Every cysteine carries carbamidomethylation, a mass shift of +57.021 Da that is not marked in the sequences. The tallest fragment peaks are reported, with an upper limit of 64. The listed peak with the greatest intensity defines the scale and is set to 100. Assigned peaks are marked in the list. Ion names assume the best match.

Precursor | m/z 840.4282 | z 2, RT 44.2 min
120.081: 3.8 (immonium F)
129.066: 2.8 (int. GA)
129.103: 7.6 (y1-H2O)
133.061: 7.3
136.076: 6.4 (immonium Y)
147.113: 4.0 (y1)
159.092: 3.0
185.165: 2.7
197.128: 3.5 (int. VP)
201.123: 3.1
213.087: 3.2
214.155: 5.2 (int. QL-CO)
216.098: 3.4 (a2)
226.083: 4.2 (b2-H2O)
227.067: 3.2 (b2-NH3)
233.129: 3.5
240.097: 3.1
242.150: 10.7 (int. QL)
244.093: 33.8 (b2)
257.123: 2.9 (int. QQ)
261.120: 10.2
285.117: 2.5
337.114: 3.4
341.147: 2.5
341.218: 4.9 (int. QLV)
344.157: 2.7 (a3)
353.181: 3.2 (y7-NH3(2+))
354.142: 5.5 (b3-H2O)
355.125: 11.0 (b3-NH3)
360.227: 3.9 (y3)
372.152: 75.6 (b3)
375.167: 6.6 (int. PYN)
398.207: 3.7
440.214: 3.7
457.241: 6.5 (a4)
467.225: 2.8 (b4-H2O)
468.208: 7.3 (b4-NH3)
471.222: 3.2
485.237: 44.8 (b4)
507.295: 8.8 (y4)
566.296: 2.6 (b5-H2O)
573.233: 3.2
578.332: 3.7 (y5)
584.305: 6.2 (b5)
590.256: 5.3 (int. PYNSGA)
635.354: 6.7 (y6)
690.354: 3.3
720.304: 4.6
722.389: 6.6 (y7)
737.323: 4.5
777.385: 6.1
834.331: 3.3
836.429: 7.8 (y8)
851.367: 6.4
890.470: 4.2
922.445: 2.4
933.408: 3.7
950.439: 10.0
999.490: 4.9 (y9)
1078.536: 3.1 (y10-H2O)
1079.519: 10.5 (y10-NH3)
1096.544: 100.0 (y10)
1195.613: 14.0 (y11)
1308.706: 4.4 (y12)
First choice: DQQLVPYNSGAFNVK (confidence 99%)
Modified residues: none; Molecular formula: C75H114N20O24; Calculated mass: 1678.8315 Da; Mass error: +6.2 ppm; Backbone bonds with an ion: 12 of 14; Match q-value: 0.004; Precursor neutral mass: 1678.842 Da; Residues the ladder does not order: D1-Q2, N13-V14

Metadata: The enzyme used for digestion was trypsin. Spectra from Q Exactive.